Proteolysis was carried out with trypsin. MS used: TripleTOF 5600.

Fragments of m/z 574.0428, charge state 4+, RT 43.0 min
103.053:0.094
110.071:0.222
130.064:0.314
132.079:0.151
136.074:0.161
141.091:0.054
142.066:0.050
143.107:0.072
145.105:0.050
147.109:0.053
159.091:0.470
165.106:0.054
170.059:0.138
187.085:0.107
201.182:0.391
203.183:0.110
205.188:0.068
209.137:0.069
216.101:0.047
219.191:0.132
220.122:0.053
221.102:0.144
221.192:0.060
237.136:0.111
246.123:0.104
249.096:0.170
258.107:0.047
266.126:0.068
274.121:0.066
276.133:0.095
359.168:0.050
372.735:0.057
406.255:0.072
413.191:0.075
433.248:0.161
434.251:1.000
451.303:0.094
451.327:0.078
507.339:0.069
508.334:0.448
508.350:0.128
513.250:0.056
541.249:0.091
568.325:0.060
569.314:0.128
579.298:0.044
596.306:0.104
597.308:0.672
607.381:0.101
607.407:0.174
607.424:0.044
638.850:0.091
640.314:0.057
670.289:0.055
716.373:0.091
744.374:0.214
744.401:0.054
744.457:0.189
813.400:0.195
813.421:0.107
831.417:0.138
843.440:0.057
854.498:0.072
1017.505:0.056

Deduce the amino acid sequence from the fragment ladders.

The 4+ precursor ion, m/z 574.0428, has neutral mass 2292.142 Da.

y ladder, starting at 19.018 for water plus a proton, read from the C-terminus:
y1 451.327: +432.309 = K(+304.21)
y2 508.334: +57.007 = G
y3 607.407: +99.073 = V
y4 744.457: +137.050 = H
The gap from the last y ion to the whole peptide (MH+) is 1548.69, which corresponds to a gap of unknown composition

b series, read from the N-terminus, beginning at a proton (1.007):
b1 434.251: +433.244 = E with the terminal +304.21
b2 597.308: +163.057 = Y
b3 744.374: +147.066 = F
b4 831.417: +87.043 = S
b5 1017.505: +186.088 = W

Given the precursor mass, the b ion at 1017.505 and the y ion at 744.457 break bonds that are 532.19 apart: a gap of unknown composition

Partial sequence: (+304.21)-EYFSW[gap 532.19]HVGK(+304.21).

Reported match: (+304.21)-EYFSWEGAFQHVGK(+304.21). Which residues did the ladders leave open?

EGAFQ weighs 532.228, for the gap of 532.19.
Total: 2292.179 Da calculated, 2292.142 Da from the precursor.

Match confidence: secure, 99%
Fragment annotation: y1 451.327, y2 508.334, y3 607.407, y4 744.457, y4²⁺ 372.735, y9²⁺ 638.850, b1 434.251, b2 597.308, b3 744.374, b4 831.417, b5 1017.505, b2-H2O 579.298, b4-H2O 813.400, a1 406.255, a2 569.314, HV-CO internal 209.137, HV internal 237.136, EGA internal 258.107, FQ internal 276.133, FQH internal 413.191, immonium H 110.071, immonium Y 136.074, immonium W 159.091